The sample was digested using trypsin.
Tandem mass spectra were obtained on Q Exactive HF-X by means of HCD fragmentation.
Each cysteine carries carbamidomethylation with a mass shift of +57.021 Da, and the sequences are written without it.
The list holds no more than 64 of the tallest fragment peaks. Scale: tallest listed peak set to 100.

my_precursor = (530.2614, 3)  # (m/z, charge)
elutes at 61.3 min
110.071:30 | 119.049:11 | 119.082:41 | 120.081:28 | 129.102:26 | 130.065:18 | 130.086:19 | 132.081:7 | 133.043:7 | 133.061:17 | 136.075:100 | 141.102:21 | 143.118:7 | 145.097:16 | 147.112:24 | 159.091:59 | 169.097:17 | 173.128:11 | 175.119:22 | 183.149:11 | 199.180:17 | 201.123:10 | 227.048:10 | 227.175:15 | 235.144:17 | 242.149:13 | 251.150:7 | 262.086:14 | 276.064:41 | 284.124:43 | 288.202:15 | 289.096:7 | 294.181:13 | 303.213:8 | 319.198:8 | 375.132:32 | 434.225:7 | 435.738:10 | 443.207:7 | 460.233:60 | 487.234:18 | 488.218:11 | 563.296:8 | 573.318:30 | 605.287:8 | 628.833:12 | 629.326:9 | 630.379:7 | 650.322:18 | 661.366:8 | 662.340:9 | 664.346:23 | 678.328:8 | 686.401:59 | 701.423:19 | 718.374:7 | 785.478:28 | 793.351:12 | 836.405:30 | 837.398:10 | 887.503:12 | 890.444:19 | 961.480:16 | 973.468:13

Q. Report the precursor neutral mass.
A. In daltons, 1587.762, from (m/z − 1.00728) × 3.

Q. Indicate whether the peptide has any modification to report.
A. No.

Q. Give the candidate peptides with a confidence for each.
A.
1. TCAGILHWGNGQFK, almost certain

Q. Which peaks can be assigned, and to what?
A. 110.071 (Imm-H), 120.081 (Imm-F), 129.102 (y1-H2O), 130.086 (y1-NH3), 133.043 (Imm-C(cam)), 147.112 (y1), 159.091 (Imm-W), 242.149 (internal AGI), 262.086 (b2), 289.096 (internal CAG), 294.181 (y2), 487.234 (y8++), 628.833 (y11++), 650.322 (y6), 664.346 (y12++), 836.405 (y7), 973.468 (y8)